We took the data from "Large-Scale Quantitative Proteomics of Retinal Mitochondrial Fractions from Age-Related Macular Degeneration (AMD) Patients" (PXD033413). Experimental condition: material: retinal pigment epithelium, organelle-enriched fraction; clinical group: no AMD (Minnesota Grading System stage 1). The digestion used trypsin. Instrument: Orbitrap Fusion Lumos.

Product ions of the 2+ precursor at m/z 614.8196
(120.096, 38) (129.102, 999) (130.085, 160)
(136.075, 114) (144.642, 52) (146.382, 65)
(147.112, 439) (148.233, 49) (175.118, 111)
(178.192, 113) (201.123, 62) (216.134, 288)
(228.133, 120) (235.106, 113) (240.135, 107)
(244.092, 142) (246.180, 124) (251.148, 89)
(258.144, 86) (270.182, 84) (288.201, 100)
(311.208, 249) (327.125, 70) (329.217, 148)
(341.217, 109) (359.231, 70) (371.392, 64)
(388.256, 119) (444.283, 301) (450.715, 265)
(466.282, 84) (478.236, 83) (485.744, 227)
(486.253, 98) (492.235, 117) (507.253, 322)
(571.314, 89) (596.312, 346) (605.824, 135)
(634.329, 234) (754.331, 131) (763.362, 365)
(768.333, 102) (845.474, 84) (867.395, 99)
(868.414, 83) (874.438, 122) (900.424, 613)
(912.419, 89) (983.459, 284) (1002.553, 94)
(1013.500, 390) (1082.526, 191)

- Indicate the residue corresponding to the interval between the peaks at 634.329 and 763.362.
  It works out to 129.033, which fits glutamate (E) (residue mass 129.043).

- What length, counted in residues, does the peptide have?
  Number of residues: 11.

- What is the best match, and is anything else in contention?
  SKLHEMEGAVK
Posterior probability: 0.99

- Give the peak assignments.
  {"y1-H2O": 129.102, "y1-NH3": 130.085, "y1": 147.112, "b2": 216.134, "int(GAV)": 228.133, "y2": 246.180, "int(LH)": 251.148, "b3-H2O": 311.208, "b3": 329.217, "y8 2+": 450.715, "b4": 466.282, "y5-NH3": 486.253, "b9 2+": 492.235, "y9 2+": 507.253, "y6": 634.329, "y7": 763.362, "y8": 900.424, "b8": 912.419, "b9": 983.459, "y9": 1013.500, "b10": 1082.526}